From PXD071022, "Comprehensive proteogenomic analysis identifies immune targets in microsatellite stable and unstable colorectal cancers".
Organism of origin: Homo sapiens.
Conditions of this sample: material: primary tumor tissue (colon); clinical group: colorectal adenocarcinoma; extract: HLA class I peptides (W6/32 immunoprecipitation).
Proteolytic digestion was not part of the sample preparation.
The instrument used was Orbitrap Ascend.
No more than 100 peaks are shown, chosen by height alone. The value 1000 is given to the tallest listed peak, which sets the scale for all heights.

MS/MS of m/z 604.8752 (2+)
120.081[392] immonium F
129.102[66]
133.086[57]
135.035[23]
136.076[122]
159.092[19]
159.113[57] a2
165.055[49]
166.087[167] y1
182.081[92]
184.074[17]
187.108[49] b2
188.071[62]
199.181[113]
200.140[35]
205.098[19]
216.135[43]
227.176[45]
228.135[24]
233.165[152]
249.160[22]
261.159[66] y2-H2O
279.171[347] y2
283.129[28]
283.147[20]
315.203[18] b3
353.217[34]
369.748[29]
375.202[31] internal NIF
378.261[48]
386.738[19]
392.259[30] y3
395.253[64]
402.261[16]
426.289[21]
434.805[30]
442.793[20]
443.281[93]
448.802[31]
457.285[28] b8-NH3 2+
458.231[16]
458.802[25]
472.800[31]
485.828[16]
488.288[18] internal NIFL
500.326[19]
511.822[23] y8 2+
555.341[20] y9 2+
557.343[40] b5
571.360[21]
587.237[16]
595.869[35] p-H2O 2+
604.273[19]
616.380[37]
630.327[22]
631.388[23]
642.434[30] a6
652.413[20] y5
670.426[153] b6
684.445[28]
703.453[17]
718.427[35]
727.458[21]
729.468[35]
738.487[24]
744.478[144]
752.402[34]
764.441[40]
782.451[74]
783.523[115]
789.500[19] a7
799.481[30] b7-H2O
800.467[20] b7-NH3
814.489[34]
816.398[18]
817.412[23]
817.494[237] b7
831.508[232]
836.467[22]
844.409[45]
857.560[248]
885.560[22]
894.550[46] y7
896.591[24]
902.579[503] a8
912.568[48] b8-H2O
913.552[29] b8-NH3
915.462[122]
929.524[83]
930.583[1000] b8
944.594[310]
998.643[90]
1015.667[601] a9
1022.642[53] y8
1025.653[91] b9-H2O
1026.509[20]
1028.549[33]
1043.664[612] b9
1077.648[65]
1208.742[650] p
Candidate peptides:
- VSKKNIFLLF (99%)
Modifications: none
Elemental formula: C60H97N13O13
Precursor error: +2.5 ppm
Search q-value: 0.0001
Source protein: Double-stranded RNA-specific adenosine deaminase (ADAR, P55265)
Taxon: Homo sapiens